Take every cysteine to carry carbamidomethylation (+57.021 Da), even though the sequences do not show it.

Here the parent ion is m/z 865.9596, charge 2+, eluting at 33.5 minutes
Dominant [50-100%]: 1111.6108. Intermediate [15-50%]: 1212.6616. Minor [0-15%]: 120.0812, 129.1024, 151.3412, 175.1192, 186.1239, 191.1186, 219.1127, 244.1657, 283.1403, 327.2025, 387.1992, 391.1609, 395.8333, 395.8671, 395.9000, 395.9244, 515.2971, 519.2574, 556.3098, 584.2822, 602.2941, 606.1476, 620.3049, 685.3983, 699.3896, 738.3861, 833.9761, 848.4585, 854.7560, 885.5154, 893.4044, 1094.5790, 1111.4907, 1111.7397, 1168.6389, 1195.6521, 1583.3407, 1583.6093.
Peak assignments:
1111.6108 → y10
1212.6616 → y11
620.3049 → b6
885.5154 → y8
387.1992 → y3
175.1192 → y1
519.2574 → b5
685.3983 → y6
120.0812 → Imm-F
186.1239 → internal GK
602.2941 → b6-H2O
556.3098 → y10++
699.3896 → y13++
1094.5790 → y10-NH3
327.2025 → internal KTP
515.2971 → y4
391.1609 → b4
219.1127 → b2
191.1186 → a2
Call: FADGKTPESLGIKPDR
Estimated confidence: 0.99
Modified residues: none
Formula: C76H123N21O25
Calculated monoisotopic mass: 1729.8999 Da
Mass error: +2.7 ppm
Matched intensity: 77%
Bond coverage: 10 of 15
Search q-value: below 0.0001
Source protein: Arginine--tRNA ligase (argS, A0AAE6IVN8)
Residues whose order the peaks leave open: F1-A2, P7-E8, S9-L10, G11-I12, P14-D15

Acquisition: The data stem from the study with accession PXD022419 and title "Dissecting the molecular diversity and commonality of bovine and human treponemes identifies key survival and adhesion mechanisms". Sample details: organism: Treponema phagedenis; material: cell pellet. Enzyme used for proteolysis: trypsin. For these measurements the instrument was Q Exactive.